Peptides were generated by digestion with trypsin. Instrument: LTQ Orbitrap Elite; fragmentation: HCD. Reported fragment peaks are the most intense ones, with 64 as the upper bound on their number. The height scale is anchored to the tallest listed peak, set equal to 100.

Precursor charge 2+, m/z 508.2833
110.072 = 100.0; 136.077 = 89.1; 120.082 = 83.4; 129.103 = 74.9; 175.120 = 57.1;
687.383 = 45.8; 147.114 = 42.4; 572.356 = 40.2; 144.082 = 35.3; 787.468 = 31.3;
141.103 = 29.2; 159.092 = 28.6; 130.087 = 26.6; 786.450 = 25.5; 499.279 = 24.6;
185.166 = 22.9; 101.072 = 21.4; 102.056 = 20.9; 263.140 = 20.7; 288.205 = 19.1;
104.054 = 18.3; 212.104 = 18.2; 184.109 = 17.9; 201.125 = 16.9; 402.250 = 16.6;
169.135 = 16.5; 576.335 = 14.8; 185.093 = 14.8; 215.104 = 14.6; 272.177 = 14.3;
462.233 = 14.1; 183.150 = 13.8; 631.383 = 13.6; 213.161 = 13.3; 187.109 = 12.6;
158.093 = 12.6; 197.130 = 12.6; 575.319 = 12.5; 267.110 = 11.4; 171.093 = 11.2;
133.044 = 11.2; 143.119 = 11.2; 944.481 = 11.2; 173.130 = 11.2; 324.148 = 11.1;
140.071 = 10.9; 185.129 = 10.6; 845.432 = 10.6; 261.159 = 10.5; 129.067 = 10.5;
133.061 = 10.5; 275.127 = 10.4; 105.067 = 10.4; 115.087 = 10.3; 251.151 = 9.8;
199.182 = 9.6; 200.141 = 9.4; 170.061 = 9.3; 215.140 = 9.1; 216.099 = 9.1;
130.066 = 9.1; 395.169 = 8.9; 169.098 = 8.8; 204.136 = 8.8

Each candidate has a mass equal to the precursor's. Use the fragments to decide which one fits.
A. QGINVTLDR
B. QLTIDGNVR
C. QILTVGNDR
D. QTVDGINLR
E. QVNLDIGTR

D - QTVDGINLR.

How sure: high
Annotation: 101.072 a1; 158.093 y1-NH3; 175.120 y1; 212.104 b2-H2O; 288.205 y2; 402.250 y3; 499.279 parent-H2O²⁺; 572.356 y5; 687.383 y6; 786.450 y7